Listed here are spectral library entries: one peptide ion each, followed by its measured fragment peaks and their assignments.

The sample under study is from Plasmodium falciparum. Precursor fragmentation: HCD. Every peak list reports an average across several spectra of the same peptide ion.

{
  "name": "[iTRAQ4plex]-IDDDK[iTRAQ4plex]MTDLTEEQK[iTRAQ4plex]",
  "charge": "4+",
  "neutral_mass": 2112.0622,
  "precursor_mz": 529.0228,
  "MZ": [110.071, 127.086, 129.066, 129.102, 136.075, 145.108, 158.056, 172.071, 175.119, 183.149, 201.123, 201.626, 203.102, 211.144, 213.087, 228.182, 230.198, 231.097, 240.097, 241.081, 246.193, 257.142, 258.193, 271.103, 291.214, 301.198, 373.220, 386.730, 388.267, 401.263, 402.246, 404.298, 419.273, 438.239, 438.282, 456.292, 488.247, 489.762, 495.335, 495.836, 503.759, 513.279, 513.987, 514.321, 522.648, 522.981, 545.271, 548.316, 554.283, 598.847, 602.792, 603.274, 611.296, 611.797, 620.318, 640.379, 659.347, 668.339, 677.358, 698.928, 709.857, 735.346, 965.399, 1078.482],
  "intensity": [9.2, 4.5, 6.4, 3.6, 13.0, 53.7, 3.9, 3.6, 7.9, 5.5, 4.5, 4.6, 5.1, 3.8, 4.6, 12.8, 7.3, 5.5, 3.8, 6.8, 4.8, 7.7, 7.6, 4.6, 84.1, 4.7, 8.1, 3.6, 8.4, 12.0, 44.9, 4.4, 16.6, 30.6, 4.0, 12.9, 14.7, 7.3, 5.4, 5.5, 13.7, 6.3, 5.5, 12.2, 3.8, 8.4, 6.1, 14.0, 6.8, 4.4, 6.0, 15.5, 6.0, 100.0, 8.5, 6.3, 7.3, 4.5, 8.2, 5.6, 8.8, 5.2, 5.8, 7.9],
  "ann": ["", "", "", "", "", "intact tag", "", "", "", "", "", "y2-NH3²⁺", "int TE-CO", "", "int TE-H2O", "", "a1", "int TE", "", "", "", "", "b1", "", "y1", "", "b2", "", "", "y2-H2O", "y2-NH3", "", "y2", "b5²⁺", "", "", "b3", "", "", "", "b6²⁺", "", "", "", "", "", "", "y3", "b7²⁺", "", "b8-H2O²⁺", "b4", "y9-NH3²⁺", "b8²⁺", "int DK[iTRAQ4plex]MT", "", "y4-H2O", "b9²⁺", "y4", "", "b10-H2O²⁺", "", "", ""]
}
Assignment confidence: firm

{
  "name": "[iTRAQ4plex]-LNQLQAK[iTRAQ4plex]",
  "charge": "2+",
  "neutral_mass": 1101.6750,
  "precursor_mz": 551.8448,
  "MZ": [110.071, 136.076, 143.103, 145.108, 163.119, 175.119, 197.129, 226.083, 228.183, 230.199, 243.109, 246.194, 258.194, 274.188, 289.212, 291.215, 321.155, 344.243, 356.193, 362.253, 372.237, 388.268, 389.264, 402.250, 404.301, 405.259, 458.274, 459.274, 472.301, 473.283, 490.312, 500.296, 514.313, 519.302, 529.342, 530.344, 542.332, 542.840, 543.334, 568.359, 585.387, 596.353, 603.396, 613.380, 630.409, 646.404, 654.395, 682.367, 713.446, 714.419, 731.455, 741.439, 810.461, 811.453, 812.478, 827.483, 828.472, 844.495, 845.498, 856.469, 941.562, 958.586, 969.555, 970.555],
  "intensity": [15.5, 11.0, 2.6, 86.2, 8.9, 18.4, 1.9, 5.8, 14.2, 17.5, 9.6, 4.3, 27.0, 7.0, 4.4, 100.0, 2.6, 3.5, 9.9, 63.5, 15.7, 3.1, 14.7, 3.5, 15.6, 17.6, 11.9, 25.7, 33.3, 37.8, 30.0, 58.9, 11.2, 8.2, 3.7, 8.7, 2.8, 8.1, 51.4, 4.3, 9.1, 2.3, 46.1, 31.3, 3.9, 7.7, 2.8, 12.7, 5.6, 19.2, 13.7, 17.1, 3.7, 3.3, 6.3, 6.4, 11.0, 2.1, 50.7, 4.5, 9.0, 51.6, 6.3, 6.6],
  "ann": ["", "", "", "intact tag", "", "", "", "", "", "a1", "int NQ", "", "b1", "y1-NH3", "", "y1", "", "a2", "int NQL", "y2", "b2", "", "", "", "", "", "", "", "a3", "y3-NH3", "y3", "b3", "", "", "", "", "", "p-H2O²⁺", "p-NH3²⁺", "", "y4-H2O", "b4-NH3", "y4", "b4", "", "", "", "", "a5", "", "y5", "b5", "", "", "b6", "", "y6-NH3", "", "y6", "", "", "", "", ""]
}
Assignment confidence: firm